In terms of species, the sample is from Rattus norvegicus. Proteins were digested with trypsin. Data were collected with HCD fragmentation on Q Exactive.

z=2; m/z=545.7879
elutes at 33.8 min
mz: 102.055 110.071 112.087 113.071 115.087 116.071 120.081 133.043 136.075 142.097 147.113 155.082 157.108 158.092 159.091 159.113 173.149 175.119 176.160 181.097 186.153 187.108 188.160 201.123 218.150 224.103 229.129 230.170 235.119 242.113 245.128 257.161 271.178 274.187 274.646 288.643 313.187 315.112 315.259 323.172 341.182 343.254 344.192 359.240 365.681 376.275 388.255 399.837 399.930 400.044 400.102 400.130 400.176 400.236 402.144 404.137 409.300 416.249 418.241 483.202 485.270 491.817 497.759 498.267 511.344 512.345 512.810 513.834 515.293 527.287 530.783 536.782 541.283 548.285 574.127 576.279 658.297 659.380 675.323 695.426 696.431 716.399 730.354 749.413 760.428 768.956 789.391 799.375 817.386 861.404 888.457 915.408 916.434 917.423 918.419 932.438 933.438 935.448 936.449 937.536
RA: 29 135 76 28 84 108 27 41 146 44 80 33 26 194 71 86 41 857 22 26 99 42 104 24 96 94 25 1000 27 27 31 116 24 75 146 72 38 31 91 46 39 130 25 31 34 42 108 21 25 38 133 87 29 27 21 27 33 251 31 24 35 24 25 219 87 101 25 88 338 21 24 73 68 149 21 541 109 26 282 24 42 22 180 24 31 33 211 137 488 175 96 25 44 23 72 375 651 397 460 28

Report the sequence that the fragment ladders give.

The neutral mass is 1089.561 Da for the 2+ precursor at m/z 545.7879.

Reading the y ions from the C-terminus, with water plus a proton (19.018) as the start:
y1 175.119: +156.101 = R
y2 274.187: +99.068 = V
y4 418.241: +144.054 = a gap that may be G + S (this step gives no order)
y5 515.293: +97.052 = P
y6 675.323: +160.030 = C(+57.02)
Step from the final y ion to the whole peptide (MH+): 415.25 = W with the terminal +229.16

Stepping through the b ions from the N-terminus, beginning from a proton (1.007):
b1 416.249: +415.242 = W with the terminal +229.16
b2 576.279: +160.030 = C(+57.02)
b4 730.354: +154.075 = a gap that may be G + P (this step gives no order)
b5 817.386: +87.032 = S
From the end of the b ladder to the whole peptide (MH+, less water): 255.17 = a gap that may be R + V (this step gives no order)

Between the cleavages of b 730.354 and y 418.241, by the precursor mass: 57.02 = G

The sequence assigned to this spectrum is [TMT6plex]-WC[Carbamidomethyl]PGSVR, and its computed mass is 1089.559 Da.

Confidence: high, 99%
Fragment annotation:
* 175.119 = y1
* 274.187 = y2
* 418.241 = y4
* 515.293 = y5
* 675.323 = y6
* 416.249 = b1
* 576.279 = b2
* 730.354 = b4
* 817.386 = b5
* 157.108 = y1-H2O
* 158.092 = y1-NH3
* 257.161 = y2-NH3
* 344.192 = y3-NH3
* 498.267 = y5-NH3
* 658.297 = y6-NH3
* 799.375 = b5-H2O
* 388.255 = a1
* 548.285 = a2
* 789.391 = a5
* 536.782 = p-H2O 2+
* 224.103 = PGS-H2O internal
* 242.113 = PGS internal
* 315.112 = C[Carbamidomethyl]PG internal
* 341.182 = PGSV internal
* 402.144 = C[Carbamidomethyl]PGS internal
* 112.087 = immonium R-NH3
* 133.043 = immonium C(cam)
* 159.091 = immonium W
* 230.170 = tag ion